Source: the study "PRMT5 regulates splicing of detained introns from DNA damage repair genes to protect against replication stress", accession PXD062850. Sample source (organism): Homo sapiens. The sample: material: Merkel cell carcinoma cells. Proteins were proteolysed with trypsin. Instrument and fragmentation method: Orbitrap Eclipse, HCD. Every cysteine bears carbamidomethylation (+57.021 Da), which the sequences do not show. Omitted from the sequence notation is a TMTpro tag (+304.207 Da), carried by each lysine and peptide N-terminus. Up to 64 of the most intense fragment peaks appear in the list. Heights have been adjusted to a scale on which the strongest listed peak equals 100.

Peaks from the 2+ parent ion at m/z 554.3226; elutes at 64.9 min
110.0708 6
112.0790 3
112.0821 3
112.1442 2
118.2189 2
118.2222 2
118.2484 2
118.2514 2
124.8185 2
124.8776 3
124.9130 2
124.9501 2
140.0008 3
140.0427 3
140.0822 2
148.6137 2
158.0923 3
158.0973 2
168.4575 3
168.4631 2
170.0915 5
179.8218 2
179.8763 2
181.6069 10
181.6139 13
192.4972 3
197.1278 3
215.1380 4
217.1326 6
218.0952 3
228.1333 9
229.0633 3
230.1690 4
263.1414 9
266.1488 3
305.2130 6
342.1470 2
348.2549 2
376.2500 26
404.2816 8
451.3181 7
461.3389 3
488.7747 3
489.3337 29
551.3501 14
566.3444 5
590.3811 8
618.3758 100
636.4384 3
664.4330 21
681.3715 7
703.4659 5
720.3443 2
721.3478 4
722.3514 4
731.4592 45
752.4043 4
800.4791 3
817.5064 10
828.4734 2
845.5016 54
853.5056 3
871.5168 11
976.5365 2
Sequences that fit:
1. ALELNML, probability 0.98
PTMs: only the fixed ones
Chemical formula: C43[13C]7H87N9[15N]2O14S
Precursor error: -2.1 ppm
Intensity explained: 59%
Bonds covered: 6 of 6
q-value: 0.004
From protein: Phosphoserine aminotransferase (PSAT1, Q9Y617)
Location: 324-330
Order not shown by the fragments: none
Labelled peaks: 618.3758 -> b3, 845.5016 -> b5, 731.4592 -> b4, 489.3337 -> b2, 376.2500 -> b1, 817.5064 -> a5, 263.1414 -> y2, 228.1333 -> internal LN, 590.3811 -> a3, 305.2130 -> whole tag, 703.4659 -> a4, 461.3389 -> a2, 976.5365 -> b6, 828.4734 -> b5-NH3, 348.2549 -> a1